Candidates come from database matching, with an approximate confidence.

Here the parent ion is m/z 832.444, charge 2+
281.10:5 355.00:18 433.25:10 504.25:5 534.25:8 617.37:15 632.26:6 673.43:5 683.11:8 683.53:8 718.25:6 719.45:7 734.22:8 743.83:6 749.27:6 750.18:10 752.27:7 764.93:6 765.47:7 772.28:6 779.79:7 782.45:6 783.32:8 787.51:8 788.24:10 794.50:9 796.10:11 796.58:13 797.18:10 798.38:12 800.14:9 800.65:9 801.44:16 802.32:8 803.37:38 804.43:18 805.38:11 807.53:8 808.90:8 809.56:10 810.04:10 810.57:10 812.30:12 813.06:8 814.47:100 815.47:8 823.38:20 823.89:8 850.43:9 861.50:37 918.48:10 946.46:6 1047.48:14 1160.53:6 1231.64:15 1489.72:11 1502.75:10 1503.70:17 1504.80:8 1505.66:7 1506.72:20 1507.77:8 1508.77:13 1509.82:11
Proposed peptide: [TMTpro]-QALEDGETVLER (almost certain, 99%)
Mods: a TMTpro tag on the N-terminus | Formula: C64[13C]7H119N17[15N]2O26 | Monoisotopic mass: 1662.8749 Da | Explained intensity: 26% | Cleavages seen: 4 of 11 | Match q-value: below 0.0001 | From protein: Xanthine and CO dehydrogenases maturation factor, XdhC/CoxF family (KY5_6399, A0A291QIR4) | Stretches of unproven order: L3-D5, G6-E11
Explained peaks: 433.25: b1, 504.25: b2, 617.37: y5 or b3, 803.37: y7, 804.43: y7 isotope, 823.38: parent-H2O(2+), 861.50: b5, 918.48: y8 or b6, 1047.48: y9 or b7, 1160.53: y10, 1231.64: y11, 1489.72: b11

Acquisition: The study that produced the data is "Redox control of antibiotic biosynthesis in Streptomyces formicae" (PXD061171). The biological material was derived from Streptomyces formicae. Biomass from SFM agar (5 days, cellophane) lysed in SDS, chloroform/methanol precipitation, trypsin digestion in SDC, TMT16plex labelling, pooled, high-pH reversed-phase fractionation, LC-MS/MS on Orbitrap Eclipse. Conditions of this sample: material: whole-cell biomass; medium: SFM agar; time: 5 days growth. Protein digestion was performed with trypsin. The fragmentation method was CID, and the measurements were made on Orbitrap Eclipse. Low-resolution MS/MS; allow 0.5 m/z on fragment masses.